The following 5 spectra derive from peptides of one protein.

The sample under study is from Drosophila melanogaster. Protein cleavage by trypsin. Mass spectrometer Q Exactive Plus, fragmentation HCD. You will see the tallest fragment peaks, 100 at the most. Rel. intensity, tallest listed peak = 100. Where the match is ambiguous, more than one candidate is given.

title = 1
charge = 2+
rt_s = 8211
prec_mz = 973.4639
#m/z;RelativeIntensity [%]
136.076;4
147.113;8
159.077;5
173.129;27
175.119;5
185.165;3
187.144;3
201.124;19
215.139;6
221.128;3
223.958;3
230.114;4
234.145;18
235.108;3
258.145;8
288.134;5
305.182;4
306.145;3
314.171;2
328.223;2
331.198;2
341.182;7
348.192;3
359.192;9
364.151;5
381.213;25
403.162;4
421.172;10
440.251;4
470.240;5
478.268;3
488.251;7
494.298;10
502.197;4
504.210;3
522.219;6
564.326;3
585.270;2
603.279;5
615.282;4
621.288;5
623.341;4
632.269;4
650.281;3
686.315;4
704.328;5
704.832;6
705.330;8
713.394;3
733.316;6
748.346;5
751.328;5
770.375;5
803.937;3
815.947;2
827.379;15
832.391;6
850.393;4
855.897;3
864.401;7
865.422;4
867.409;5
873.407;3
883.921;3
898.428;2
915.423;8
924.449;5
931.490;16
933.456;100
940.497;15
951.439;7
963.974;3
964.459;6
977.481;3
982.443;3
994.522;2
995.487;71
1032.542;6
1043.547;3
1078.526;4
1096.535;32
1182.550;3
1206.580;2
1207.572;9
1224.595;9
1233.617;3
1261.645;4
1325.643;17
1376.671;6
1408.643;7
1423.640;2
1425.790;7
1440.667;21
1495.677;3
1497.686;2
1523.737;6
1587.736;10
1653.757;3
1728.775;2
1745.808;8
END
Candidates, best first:
1. TVGTFDTQTPQM(ox)EIFSK | secure, 99%
Peak identities: y1 at 147.113, y2 at 234.145, y3 at 381.213, y4 at 494.298, y5 at 623.341, y6 at 770.375, y7 at 898.428, y8 at 995.487, y9 at 1096.535, y10 at 1224.595, y11 at 1325.643, y12 at 1440.667, y13 at 1587.736, y15 at 1745.808, y15^2 at 873.407, b2 at 201.124, b3 at 258.145, b4 at 359.192, b6 at 621.288, b8 at 850.393, b9 at 951.439, y8-CH4SO at 931.490, y8-H2O at 977.481, y9-CH4SO at 1032.542, y9-H2O at 1078.526, y10-H2O at 1206.580, y10-NH3 at 1207.572, y11-CH4SO at 1261.645, y12-CH4SO at 1376.671, y12-NH3 at 1423.640, y13-CH4SO at 1523.737, y15-NH3 at 1728.775, y15-H2O^2 at 864.401, b4-H2O at 341.182, b5-H2O at 488.251, b6-H2O at 603.279, b7-H2O at 704.328, b8-H2O at 832.391, a2 at 173.129, a4 at 331.198, precursor-H2O^2 at 964.459, int. GT at 159.077, int. TQ at 230.114, int. FS at 235.108, int. GTF-H2O at 288.134, int. GTF at 306.145, int. IFS at 348.192, int. TFD at 364.151, int. GTFD at 421.172, int. PQM(ox)E at 502.197, int. PQM(ox)EI at 615.282

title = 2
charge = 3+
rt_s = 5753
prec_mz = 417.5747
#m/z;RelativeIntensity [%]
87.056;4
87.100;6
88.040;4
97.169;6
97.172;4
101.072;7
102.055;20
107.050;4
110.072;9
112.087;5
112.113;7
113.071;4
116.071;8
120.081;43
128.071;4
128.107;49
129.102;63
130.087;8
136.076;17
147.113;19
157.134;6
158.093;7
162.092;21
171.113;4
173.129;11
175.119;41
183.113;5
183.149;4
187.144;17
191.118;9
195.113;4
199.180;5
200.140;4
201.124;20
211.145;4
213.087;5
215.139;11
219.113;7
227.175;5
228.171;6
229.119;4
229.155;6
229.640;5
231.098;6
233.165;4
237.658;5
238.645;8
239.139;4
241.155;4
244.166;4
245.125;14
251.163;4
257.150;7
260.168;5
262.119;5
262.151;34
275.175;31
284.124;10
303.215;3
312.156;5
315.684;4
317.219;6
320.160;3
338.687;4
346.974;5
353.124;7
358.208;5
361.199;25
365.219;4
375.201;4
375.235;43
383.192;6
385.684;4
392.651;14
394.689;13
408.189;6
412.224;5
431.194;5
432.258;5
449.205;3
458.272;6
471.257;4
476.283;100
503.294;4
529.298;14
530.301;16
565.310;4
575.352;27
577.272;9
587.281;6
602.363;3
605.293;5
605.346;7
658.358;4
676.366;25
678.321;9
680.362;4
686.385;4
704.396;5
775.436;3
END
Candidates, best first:
1. VKAFTEVTLSR | secure, 98%
Peak identities: y1 at 175.119, y2 at 262.151, y3 at 375.235, y4 at 476.283, y4^2 at 238.645, y5 at 575.352, y6 at 704.396, b2 at 228.171, b6 at 676.366, b6^2 at 338.687, b7 at 775.436, y1-NH3 at 158.093, y2-NH3 at 245.125, y3-NH3 at 358.208, y4-H2O at 458.272, y4-H2O^2 at 229.640, y6-H2O at 686.385, b2-NH3 at 211.145, b5-NH3 at 530.301, b6-H2O at 658.358, int. AFT at 320.160, int. AFTE at 449.205, imm(E) at 102.055, imm(R-NH3) at 112.087, imm(F) at 120.081

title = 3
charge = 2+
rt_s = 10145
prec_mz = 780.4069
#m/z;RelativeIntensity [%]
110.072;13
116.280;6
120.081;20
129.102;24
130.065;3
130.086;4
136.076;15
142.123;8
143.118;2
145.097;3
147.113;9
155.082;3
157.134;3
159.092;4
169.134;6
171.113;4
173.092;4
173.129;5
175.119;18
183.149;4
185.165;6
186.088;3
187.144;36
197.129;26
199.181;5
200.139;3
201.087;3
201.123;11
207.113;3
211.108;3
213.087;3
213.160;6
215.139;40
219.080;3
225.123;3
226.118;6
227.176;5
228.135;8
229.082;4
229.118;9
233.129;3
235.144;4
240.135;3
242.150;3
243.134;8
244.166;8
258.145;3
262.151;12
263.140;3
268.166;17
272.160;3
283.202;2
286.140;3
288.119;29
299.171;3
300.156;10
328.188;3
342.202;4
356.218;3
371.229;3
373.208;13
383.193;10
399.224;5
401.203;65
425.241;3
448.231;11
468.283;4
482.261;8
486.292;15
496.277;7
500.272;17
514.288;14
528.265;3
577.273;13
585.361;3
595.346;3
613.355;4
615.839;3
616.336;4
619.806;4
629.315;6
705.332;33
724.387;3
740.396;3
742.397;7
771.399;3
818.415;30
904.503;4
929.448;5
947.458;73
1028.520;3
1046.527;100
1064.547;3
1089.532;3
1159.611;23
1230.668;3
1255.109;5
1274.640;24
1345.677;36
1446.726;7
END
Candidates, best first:
1. ITADIVEIQEWSR | secure, 99%
Peak identities: y1 at 175.119, y2 at 262.151, y3 at 448.231, y4 at 577.273, y5 at 705.332, y6 at 818.415, y7 at 947.458, y8 at 1046.527, y9 at 1159.611, y10 at 1274.640, y11 at 1345.677, y12 at 1446.726, b2 at 215.139, b4 at 401.203, b5 at 514.288, b6 at 613.355, b7 at 742.397, y7-H2O at 929.448, y8-H2O at 1028.520, y10-NH3^2 at 629.315, b2-H2O at 197.129, b3-H2O at 268.166, b4-H2O at 383.193, b5-H2O at 496.277, b6-H2O at 595.346, b7-H2O at 724.387, a2 at 187.144, a4 at 373.208, a5 at 486.292, a6 at 585.361, precursor-H2O^2 at 771.399, int. TA-CO at 145.097, int. TA-H2O at 155.082, int. TA at 173.092, int. IV-CO at 185.165, int. DI-CO at 201.123, int. IV at 213.160, int. EI-H2O at 225.123, int. DI at 229.118, int. IQ at 242.150, int. EI at 243.134, int. TAD at 288.119, int. ADI at 300.156, int. DIV at 328.188, int. IVE at 342.202, int. ADIV at 399.224, imm(W) at 159.092

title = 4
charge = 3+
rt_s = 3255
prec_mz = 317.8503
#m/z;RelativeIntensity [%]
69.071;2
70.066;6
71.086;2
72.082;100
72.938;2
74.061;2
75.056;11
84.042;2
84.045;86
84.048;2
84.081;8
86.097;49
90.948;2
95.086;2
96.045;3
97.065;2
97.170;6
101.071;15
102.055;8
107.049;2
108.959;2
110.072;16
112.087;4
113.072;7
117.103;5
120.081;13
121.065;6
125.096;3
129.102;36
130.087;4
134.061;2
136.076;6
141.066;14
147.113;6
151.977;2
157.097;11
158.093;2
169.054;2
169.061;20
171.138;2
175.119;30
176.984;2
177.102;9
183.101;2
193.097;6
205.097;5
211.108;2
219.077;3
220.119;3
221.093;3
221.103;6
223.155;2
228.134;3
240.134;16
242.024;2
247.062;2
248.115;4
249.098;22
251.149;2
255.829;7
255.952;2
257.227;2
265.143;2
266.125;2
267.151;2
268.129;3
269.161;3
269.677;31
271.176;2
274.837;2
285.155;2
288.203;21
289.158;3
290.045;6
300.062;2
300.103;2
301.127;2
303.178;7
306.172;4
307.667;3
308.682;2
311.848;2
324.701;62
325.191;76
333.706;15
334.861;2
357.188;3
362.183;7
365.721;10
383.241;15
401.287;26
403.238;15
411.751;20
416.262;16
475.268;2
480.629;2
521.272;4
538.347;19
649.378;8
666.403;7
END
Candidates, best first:
1. EGVQHLIR | secure, 99%
Peak identities: y1 at 175.119, y2 at 288.203, y3 at 401.287, y4 at 538.347, y4^2 at 269.677, y5 at 666.403, y5^2 at 333.706, y6^2 at 383.241, y6^3 at 255.829, y7^2 at 411.751, y7^3 at 274.837, y1-NH3 at 158.093, y2-NH3 at 271.176, y5-NH3 at 649.378, y5-NH3^2 at 325.191, y7-NH3^2 at 403.238, b2-H2O at 169.061, b3-H2O at 268.129, a1 at 102.055, precursor-H2O^3 at 311.848, int. GV-CO at 129.102, int. GV at 157.097, int. HL-CO at 223.155, int. VQ at 228.134, int. HL at 251.149, int. QH at 266.125, int. GVQ at 285.155, imm(V) at 72.082, imm(E-H2O) at 84.045, imm(L/I) at 86.097, imm(Q) at 101.071, imm(H) at 110.072, imm(R-NH3) at 112.087

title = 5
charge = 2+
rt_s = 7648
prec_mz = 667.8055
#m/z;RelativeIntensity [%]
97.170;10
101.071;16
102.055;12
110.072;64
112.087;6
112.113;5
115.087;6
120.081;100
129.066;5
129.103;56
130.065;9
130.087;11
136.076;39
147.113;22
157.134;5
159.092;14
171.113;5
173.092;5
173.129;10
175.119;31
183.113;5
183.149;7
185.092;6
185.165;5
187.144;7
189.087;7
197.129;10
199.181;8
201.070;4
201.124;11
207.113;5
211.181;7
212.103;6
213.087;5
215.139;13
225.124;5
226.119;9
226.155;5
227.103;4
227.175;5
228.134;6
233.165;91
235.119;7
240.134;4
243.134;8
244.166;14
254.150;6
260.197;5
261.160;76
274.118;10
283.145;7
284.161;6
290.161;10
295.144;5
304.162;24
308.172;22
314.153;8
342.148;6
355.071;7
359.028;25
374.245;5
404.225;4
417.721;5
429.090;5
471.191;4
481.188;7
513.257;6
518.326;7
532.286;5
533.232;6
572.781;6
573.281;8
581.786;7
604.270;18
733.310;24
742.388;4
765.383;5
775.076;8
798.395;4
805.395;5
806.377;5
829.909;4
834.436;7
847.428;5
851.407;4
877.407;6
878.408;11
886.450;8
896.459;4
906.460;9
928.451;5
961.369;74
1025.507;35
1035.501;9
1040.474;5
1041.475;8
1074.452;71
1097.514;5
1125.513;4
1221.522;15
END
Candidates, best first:
1. IFLC(nem)EANDER | secure, 99%
Peak identities: y1 at 175.119, y2 at 304.162, y4 at 533.232, y5 at 604.270, y6 at 733.310, y7 at 961.369, y7^2 at 481.188, y8 at 1074.452, y9 at 1221.522, b2 at 261.160, b3 at 374.245, a2 at 233.165, int. LC(nem)-CO at 314.153, int. LC(nem) at 342.148, int. LC(nem)E at 471.191, imm(E) at 102.055, imm(R-NH3) at 112.087, imm(F) at 120.081

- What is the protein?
  Solute carrier family 12 member 9 (Dmel\CG10413, Q9VJ75).

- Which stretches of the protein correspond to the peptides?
  VKAFTEVTLSR (622-632), EGVQHLIR (636-643), IFLCEANDER (783-792), TVGTFDTQTPQMEIFSK (793-809), ITADIVEIQEWSR (821-833).

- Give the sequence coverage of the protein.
  6% coverage, from 59 of 941 residues.